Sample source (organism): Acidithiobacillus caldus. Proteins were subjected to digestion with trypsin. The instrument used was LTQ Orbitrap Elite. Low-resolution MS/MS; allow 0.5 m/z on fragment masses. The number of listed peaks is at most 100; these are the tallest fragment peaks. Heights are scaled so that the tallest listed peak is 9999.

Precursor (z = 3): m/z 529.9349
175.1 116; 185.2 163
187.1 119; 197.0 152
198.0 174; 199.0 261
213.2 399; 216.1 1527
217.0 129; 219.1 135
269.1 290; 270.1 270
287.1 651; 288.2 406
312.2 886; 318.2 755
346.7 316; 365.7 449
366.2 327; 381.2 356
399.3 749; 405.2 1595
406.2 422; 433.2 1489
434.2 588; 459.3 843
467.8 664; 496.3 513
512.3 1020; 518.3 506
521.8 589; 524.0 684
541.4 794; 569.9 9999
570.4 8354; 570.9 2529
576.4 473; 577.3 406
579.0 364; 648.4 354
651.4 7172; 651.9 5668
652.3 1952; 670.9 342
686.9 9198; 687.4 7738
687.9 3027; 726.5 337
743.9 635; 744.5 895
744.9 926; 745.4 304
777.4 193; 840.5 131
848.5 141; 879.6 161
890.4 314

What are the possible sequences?
1) TNAYGFLETPYRR (secure)

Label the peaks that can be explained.
y5 2+ at 346.7, y7 2+ at 467.8, y7 3+ at 312.2, y8 2+ at 541.4, y9 2+ at 569.9, y10 2+ at 651.4, y11 2+ at 686.9, y12 2+ at 743.9, b2 at 216.1, b3 at 287.1, b2-NH3 at 199.0, b4-NH3 at 433.2, b4-NH3 isotope at 434.2